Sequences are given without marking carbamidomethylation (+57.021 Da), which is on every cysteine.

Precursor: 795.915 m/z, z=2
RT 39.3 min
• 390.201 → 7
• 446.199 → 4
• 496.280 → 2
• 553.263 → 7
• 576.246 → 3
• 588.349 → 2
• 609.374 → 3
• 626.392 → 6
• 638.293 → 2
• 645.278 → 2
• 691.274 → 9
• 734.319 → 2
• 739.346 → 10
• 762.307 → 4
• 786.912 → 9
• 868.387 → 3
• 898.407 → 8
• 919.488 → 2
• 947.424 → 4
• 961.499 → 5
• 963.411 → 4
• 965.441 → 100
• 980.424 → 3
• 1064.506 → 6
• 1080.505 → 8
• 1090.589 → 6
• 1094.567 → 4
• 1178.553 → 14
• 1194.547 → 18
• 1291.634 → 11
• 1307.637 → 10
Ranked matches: unassigned
Precursor neutral mass: 1589.815 Da

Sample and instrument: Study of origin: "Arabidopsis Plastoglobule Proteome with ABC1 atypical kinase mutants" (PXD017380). Sample species: Arabidopsis thaliana. Conditions of this sample: strain: Col-0; time: 2.5 weeks growth; medium: soil, 16 hour photoperiod. The peptides result from digestion with trypsin. Run on Q Exactive.